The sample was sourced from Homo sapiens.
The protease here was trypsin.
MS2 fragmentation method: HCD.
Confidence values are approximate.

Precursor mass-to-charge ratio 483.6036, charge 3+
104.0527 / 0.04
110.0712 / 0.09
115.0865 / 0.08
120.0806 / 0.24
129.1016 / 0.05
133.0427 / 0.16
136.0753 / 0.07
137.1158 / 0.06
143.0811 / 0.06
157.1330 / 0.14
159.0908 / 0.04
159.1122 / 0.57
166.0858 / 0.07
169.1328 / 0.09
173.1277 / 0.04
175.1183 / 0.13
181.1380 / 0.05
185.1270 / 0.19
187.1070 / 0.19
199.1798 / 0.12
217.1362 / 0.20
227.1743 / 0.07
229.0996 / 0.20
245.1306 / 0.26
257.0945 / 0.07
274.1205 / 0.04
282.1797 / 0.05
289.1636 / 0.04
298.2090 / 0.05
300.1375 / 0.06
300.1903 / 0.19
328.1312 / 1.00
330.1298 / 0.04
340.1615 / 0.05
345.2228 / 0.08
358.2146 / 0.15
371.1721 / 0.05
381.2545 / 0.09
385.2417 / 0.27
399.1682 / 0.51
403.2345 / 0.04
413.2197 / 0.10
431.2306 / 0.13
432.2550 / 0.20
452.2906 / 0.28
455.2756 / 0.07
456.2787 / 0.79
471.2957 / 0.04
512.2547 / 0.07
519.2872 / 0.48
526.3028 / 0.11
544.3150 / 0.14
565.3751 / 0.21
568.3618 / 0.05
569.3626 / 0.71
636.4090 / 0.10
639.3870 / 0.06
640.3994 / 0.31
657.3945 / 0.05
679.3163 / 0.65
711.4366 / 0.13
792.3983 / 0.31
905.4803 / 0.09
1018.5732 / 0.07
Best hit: SVLMLIIC[+57.0215]SSAVR, secure
Molecular formula: C62H113N17O18S2
Calculated monoisotopic mass: 1447.7891 Da
Matched intensity: 37%
Cleavages seen: 10 of 12
Protein's organism: Homo sapiens
Fragment matches:
| m/z | ion |
|---|---|
| 104.0527 | M immonium |
| 133.0427 | C(cam) immonium |
| 159.1122 | a2 |
| 175.1183 | y1 |
| 187.1070 | b2 |
| 282.1797 | b3-H2O |
| 300.1903 | b3 |
| 340.1615 | y6²⁺ |
| 345.2228 | y3 |
| 358.2146 | internal-LML |
| 403.2345 | a4 |
| 413.2197 | b4-H2O |
| 431.2306 | b4 |
| 432.2550 | y4 |
| 471.2957 | internal-LMLI |
| 519.2872 | y5 |
| 526.3028 | b5-H2O |
| 544.3150 | b5 |
| 639.3870 | b6-H2O |
| 657.3945 | b6 |
| 679.3163 | y6 |
| 792.3983 | y7 |
| 905.4803 | y8 |
| 1018.5732 | y9 |